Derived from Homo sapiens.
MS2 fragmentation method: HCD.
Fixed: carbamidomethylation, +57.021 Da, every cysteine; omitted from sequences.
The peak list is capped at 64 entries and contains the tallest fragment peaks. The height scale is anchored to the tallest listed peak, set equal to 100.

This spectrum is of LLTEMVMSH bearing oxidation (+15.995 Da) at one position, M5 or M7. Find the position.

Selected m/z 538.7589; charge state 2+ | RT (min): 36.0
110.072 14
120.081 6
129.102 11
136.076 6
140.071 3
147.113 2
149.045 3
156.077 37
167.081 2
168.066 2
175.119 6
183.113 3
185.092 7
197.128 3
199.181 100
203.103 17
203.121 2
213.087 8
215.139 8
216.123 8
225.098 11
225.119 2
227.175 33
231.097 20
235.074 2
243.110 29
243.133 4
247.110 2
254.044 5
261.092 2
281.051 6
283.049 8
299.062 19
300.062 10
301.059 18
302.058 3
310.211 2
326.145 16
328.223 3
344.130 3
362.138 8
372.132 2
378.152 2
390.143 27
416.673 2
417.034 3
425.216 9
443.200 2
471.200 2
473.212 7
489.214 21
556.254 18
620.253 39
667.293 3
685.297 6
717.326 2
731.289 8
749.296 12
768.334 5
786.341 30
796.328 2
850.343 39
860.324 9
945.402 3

With the modification at M7, the peptide reads LLTEMVM[Oxidation]SH. The signal assigned to y3 at 390.143 and y4 at 489.214 is compatible with M7 and not with M5.

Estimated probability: 99%
What each peak is: 110.072 Imm-H, 156.077 y1, 197.128 internal LT-H2O, 199.181 a2, 203.103 internal TE-CO, 213.087 internal TE-H2O, 215.139 internal LT, 225.098 y2-H2O, 227.175 b2, 231.097 internal TE, 235.074 internal M[Oxidation]S, 243.110 y2, 247.110 internal VM[Oxidation], 261.092 internal EM, 310.211 b3-H2O, 326.145 y3-CH4SO, 328.223 b3, 344.130 internal TEM-H2O, 362.138 internal TEM, 372.132 y3-H2O, 378.152 internal MVM[Oxidation], 390.143 y3, 416.673 y7-H2O(2+), 425.216 y4-CH4SO, 471.200 y4-H2O, 473.212 y8-H2O(2+), 489.214 y4, 556.254 y5-CH4SO, 620.253 y5, 685.297 y6-CH4SO, 731.289 y6-H2O, 749.296 y6, 786.341 y7-CH4SO, 850.343 y7